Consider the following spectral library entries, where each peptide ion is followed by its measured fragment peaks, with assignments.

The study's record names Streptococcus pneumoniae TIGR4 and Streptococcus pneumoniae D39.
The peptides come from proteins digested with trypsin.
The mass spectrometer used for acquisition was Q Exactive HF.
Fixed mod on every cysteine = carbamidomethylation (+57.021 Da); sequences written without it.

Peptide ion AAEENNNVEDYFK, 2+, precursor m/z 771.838
110.072 72
115.087 25 a2
120.081 13 imm(F)
129.103 26 y1-H2O
130.087 22 y1-NH3
136.088 11
143.082 27 b2
147.113 30 y1
164.083 9
181.108 43
209.103 100
211.107 12
218.150 13
230.083 9
241.082 8
257.125 10
272.124 9 b3
276.176 7
289.185 16
294.181 28 y2
304.179 33
322.189 9
408.147 7
437.218 11
438.215 16
457.243 23 y3
458.235 8
474.271 8
489.226 7
508.238 9
509.247 11
545.297 12
546.309 16
572.272 22 y4
577.274 10
683.304 12 y5-H2O
690.339 10
691.360 11
701.316 22 y5
709.357 12
718.347 16
761.912 12
800.394 15 y6
823.475 9
824.438 8
1142.563 8
1219.624 11
1332.708 18
How sure: 0.99

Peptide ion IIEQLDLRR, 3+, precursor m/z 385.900
84.053 12
86.097 100 imm(L/I)
91.057 5
101.071 5 imm(Q)
102.055 4 imm(E)
103.075 2
112.087 5 imm(R-NH3)
120.081 2
129.073 13
147.077 3
149.044 4
158.092 3 y1-NH3
167.055 4
173.071 3
175.119 30 y1
197.128 4
199.180 26 a2
214.147 2
215.139 6 IE-CO internal
221.151 12
222.656 34 y3 2+
225.044 22
226.043 4
227.097 7
239.096 11
240.098 15 EQ-H2O internal
241.089 3
243.135 6 IE internal
253.165 5
258.111 5 EQ internal
262.137 2
270.191 3 LR internal
280.169 3 y4 2+
288.203 8
295.102 3
299.065 5
308.168 2
314.195 5 y2-NH3
324.986 2
336.707 3 y5 2+
359.027 4
371.196 5 IEQ internal
383.721 2
384.267 2
392.232 9 y6-NH3 2+
400.745 9 y6 2+
401.238 6
427.274 9 y3-NH3
435.250 2
444.306 8 y3
445.300 2
447.744 3
456.255 15 y7-H2O 2+
465.262 41 y7 2+
466.259 4 b4-H2O
468.216 2
499.297 2
521.805 26 y8 2+
542.300 14 y4-NH3
559.322 2
654.395 3
655.387 8 y5-NH3
755.410 2
783.447 2 y6-NH3
How sure: 0.99

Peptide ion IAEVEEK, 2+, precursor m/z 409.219
69.071 6
72.081 5 imm(V)
84.082 3 imm(K-NH3)
86.097 100 imm(L/I)
102.055 3 imm(E)
104.002 3
106.252 2
120.081 3
129.102 10 y1-H2O
130.086 5 y1-NH3
133.061 3
136.075 10
147.112 10 y1
157.134 21 a2
183.111 4
185.126 8 b2
201.099 15
211.111 3
221.385 4
229.117 7 EV internal
234.166 3
237.077 3
249.158 23
250.156 3
258.145 11 y2-H2O
259.096 4
276.155 14 y2
387.187 7 y3-H2O
405.197 6 y3
504.260 4 y4
534.349 2
633.307 5 y5
How sure: 0.98